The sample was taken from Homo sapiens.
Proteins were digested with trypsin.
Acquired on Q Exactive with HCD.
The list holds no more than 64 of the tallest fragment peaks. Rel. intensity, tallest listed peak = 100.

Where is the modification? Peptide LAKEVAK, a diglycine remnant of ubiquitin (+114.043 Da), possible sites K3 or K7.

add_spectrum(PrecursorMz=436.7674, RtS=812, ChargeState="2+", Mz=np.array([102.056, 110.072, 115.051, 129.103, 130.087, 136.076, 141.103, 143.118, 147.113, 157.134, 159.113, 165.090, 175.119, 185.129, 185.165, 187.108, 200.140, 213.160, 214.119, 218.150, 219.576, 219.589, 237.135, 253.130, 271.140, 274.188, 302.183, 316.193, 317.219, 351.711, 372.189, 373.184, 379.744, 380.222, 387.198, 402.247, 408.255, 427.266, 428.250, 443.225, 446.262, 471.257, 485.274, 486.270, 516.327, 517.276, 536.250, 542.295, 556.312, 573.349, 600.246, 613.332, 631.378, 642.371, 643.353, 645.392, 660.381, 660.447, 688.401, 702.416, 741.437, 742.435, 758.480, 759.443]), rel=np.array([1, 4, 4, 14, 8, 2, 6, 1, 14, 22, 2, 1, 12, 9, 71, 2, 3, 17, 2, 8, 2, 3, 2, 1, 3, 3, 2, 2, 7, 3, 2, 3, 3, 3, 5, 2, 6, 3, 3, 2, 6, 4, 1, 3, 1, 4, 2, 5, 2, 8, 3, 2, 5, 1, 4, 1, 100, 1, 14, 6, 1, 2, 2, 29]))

K3 accounts for y1 at 147.113, y2 at 218.150 and y3 at 317.219, which K7 cannot do. The modification is placed on K3, which gives LAK(gg)EVAK.

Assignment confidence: 0.90
Matched peaks:
m/z 759.443: y6
m/z 157.134: a2
m/z 129.103: y1-H2O
m/z 688.401: y5
m/z 147.113: y1
m/z 185.129: b2
m/z 130.087: y1-NH3
m/z 218.150: y2
m/z 317.219: y3
m/z 446.262: y4
m/z 542.295: internal AK(gg)EV
m/z 471.257: internal K(gg)EV
m/z 380.222: y6 2+
m/z 200.140: y2-H2O
m/z 427.266: b3
m/z 428.250: p-NH3 2+
m/z 556.312: b4
m/z 443.225: internal AK(gg)E
m/z 102.056: imm(E)